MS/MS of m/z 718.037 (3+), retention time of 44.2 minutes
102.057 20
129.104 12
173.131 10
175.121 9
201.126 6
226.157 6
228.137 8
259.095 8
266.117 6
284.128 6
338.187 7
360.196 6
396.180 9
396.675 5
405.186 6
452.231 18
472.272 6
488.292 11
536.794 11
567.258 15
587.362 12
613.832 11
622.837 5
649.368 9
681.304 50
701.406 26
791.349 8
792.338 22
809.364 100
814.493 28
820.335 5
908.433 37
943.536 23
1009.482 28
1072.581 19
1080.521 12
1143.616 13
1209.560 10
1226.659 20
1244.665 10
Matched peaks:
y1	175.121
y2	338.187
y3	452.231
y4	567.258
y5	681.304
y6	809.364
y6++	405.186
y7	908.433
y8	1009.482
y9	1080.521
y10	1209.560
b2	226.157
b4	488.292
b5	587.362
b6	701.406
b7	814.493
b8	943.536
b8++	472.272
b9	1072.581
b9++	536.794
b10	1143.616
b11	1244.665
b11++	622.837
y6-H2O	791.349
y6-NH3	792.338
y6-H2O++	396.180
y6-NH3++	396.675
b11-H2O	1226.659
b11-H2O++	613.832
int(TV-CO)	173.131
int(TV)	201.126
int(NI)	228.137
int(EE)	259.095
int(PYV)	360.196
imm. E	102.057
ID: KPYVVNIEEATVQNDNYR
Certainty: confident, 99%
Mods: none; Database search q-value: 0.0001; Order not fixed by the main ion series: K1-P2, Y3-V4

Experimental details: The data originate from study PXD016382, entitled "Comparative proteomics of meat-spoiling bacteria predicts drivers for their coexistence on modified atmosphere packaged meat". Recorded for this sample: material: bacterial cells; medium: meat simulation medium; time: exponential growth phase. Proteolysis was carried out with trypsin. Measured on Q Exactive HF-X (HCD).